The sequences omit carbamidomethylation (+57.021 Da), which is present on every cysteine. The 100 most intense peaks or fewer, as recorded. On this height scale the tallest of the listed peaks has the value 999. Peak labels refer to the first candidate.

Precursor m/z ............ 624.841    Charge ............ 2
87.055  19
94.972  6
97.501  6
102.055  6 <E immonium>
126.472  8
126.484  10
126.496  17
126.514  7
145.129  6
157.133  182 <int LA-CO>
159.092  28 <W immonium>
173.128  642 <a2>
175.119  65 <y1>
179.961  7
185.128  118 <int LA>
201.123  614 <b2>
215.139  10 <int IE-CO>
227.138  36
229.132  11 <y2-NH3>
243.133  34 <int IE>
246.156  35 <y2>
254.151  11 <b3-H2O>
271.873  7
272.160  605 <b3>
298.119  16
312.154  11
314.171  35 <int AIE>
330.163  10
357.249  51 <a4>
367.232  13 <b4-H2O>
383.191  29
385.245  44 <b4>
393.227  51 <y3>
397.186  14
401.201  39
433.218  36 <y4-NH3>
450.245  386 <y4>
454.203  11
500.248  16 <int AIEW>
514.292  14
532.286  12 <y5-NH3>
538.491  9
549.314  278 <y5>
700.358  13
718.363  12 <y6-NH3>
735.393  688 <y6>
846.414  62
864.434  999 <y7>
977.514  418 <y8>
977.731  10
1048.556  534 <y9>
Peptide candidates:
1. SLAIEWVGFAR, 99%
Calculated monoisotopic mass: 1247.6663 Da
Bond coverage: 9 of 10
Protein: L-xylulose reductase (SMACR_02649, A0A8S9A606)
Protein positions: 213-223
Organism: Sordaria macrospora
Observed mass: 1247.667 Da
Residues the ladder does not order: S1-L2

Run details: The sample analysed here came from Sordaria macrospora. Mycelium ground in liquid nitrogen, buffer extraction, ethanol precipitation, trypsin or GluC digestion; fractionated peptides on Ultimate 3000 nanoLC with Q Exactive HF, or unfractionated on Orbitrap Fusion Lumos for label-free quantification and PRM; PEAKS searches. Protease for the digest: trypsin.